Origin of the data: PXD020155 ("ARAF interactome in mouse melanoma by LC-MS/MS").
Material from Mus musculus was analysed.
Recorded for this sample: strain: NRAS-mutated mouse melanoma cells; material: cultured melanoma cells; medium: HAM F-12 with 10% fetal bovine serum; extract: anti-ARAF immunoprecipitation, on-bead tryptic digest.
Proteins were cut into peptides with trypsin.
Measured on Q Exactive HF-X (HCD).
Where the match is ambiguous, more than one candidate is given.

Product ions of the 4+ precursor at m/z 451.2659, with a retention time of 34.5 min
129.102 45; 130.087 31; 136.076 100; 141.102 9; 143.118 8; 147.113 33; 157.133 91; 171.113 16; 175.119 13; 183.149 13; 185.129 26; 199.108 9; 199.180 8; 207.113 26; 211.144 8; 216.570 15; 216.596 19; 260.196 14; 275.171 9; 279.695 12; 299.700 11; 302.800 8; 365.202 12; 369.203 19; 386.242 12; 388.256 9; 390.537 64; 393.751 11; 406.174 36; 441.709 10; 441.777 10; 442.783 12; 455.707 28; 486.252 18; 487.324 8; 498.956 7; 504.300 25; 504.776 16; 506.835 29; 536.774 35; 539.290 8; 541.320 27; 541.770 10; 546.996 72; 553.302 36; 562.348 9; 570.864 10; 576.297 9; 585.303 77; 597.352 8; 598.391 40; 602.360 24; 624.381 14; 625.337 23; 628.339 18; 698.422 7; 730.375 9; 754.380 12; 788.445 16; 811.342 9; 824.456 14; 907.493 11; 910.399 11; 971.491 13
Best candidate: YSRPGTQLLVEVRRK, probability 99%
Calculated mass: 1801.0323 Da
Precursor error: +1.2 ppm
Backbone bonds with an ion: 7 of 14
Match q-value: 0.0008
From protein: Aminomethyltransferase, mitochondrial (Amt, Q8CFA2)
Protein positions: 369-383
Protein's organism: Mus musculus
Measured neutral mass: 1801.034 Da
Stretches of unproven order: S2-R3, P4-T6, V10-E11, V12-R14
Ion assignments: 147.113 = y1 | 279.695 = y4++ | 393.751 = y6++ | 506.835 = y8++ | 570.864 = y9++ | 698.422 = y12++ | 546.996 = y14+++ | 129.102 = y1-H2O | 130.087 = y1-NH3 | 441.777 = y7-NH3++ | 562.348 = y9-NH3++ | 541.320 = int(EVRR) | 136.076 = imm Y
Likely co-fragmented peptide: ALPTM(ox)EAHQVIK (3+, m/z 451.91): 185.129 = b2 | 260.196 = y2 | 487.324 = y4 | 624.381 = y5 | 824.456 = y7 | 971.491 = y8